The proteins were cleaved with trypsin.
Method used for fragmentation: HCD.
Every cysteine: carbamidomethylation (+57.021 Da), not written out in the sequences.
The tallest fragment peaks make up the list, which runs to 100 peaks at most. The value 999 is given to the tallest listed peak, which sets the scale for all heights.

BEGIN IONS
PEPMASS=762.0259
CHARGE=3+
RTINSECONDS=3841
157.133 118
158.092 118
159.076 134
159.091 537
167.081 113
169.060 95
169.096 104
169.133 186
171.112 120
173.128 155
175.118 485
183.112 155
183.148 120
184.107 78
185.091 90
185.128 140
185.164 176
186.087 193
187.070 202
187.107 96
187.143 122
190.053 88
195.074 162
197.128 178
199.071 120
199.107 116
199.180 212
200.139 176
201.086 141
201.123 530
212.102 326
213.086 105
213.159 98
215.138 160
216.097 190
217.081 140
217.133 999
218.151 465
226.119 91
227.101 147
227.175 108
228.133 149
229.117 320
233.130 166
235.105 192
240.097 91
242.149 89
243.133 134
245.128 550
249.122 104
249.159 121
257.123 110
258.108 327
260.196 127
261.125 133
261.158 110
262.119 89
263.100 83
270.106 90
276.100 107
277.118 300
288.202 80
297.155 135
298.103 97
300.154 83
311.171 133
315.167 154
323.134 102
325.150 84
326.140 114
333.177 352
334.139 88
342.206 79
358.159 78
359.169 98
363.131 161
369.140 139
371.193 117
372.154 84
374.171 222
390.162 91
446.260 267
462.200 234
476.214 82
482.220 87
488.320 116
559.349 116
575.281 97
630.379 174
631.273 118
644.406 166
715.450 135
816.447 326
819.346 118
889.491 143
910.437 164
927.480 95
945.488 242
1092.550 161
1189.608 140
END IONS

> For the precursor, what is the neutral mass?
Evaluating 3 × (m/z − 1.00728) gives 2283.056 Da.

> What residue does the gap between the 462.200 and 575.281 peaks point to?
The distance between the peaks is 113.081, which fits the residue mass of leucine or isoleucine (L/I), 113.084.

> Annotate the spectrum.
{"218.151": "y2", "333.177": "y3", "446.260": "y4", "559.349": "y5", "630.379": "y6", "816.447": "y8", "945.488": "y9", "1092.550": "y10", "1189.608": "y11", "187.107": "b2", "315.167": "b3", "462.200": "b4", "575.281": "b5", "819.346": "b7", "200.139": "y2-H2O", "201.123": "y2-NH3", "927.480": "y9-H2O", "169.096": "b2-H2O", "297.155": "b3-H2O", "240.097": "int(GEA-H2O)", "258.108": "int(GEA)", "300.154": "int(LDA)", "334.139": "int(FEG)", "358.159": "int(IED)", "363.131": "int(SQM(ox))", "371.193": "int(GEAL)", "374.171": "int(FEP)", "476.214": "int(SQM(ox)I)", "631.273": "int(PFEGEA)"}

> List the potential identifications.
VSQM(ox)IEDFEPFEGEALLDAK
ID confidence: near certain, 99%

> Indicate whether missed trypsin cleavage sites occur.
None.

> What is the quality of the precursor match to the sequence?
Theory gives m/z 762.0278; the error is then -2.5 ppm.